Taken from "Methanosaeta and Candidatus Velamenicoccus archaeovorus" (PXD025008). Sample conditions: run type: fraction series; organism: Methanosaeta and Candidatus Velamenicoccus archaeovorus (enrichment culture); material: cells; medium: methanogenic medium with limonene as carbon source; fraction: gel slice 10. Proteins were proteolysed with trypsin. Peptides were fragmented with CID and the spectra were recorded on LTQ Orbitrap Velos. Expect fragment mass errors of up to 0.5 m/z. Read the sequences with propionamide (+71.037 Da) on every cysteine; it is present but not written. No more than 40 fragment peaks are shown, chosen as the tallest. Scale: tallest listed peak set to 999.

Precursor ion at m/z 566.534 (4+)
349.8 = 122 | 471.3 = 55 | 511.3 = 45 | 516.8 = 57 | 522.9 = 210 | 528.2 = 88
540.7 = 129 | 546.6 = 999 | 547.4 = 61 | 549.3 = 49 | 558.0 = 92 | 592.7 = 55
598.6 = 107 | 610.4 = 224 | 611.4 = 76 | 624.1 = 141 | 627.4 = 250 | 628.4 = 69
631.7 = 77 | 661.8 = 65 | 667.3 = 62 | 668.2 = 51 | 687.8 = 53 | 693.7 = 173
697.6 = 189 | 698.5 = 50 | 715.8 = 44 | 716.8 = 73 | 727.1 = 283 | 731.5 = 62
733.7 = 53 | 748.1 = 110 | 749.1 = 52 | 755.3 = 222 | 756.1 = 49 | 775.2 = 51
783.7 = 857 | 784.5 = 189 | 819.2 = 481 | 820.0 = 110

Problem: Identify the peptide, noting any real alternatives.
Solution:
* ANWVGVAGDFNSWKPDSLTAK | firm

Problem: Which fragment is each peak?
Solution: b7++ 349.8 | b4 471.3 | b5-NH3 511.3 | b5 528.2 | y15+++ 546.6 | y17+++ 598.6 | y11++ 624.1 | b6 627.4 | b6 iso1 628.4 | y19+++ or b13-H2O++ 693.7 | y12++ 697.6 | b8 755.3 | b8 iso1 756.1 | y14++ 783.7 | y15++ 819.2

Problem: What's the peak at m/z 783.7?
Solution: Peak at m/z 783.7, assigned y14++: the last 14 residues (GDFNSWKPDSLTAK), charge 2+.

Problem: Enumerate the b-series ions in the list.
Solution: b4, b5, b6, b7 and b8.

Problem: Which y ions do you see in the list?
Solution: y11, y12, y14, y15 and y17.

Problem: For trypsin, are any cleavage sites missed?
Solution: Zero missed sites.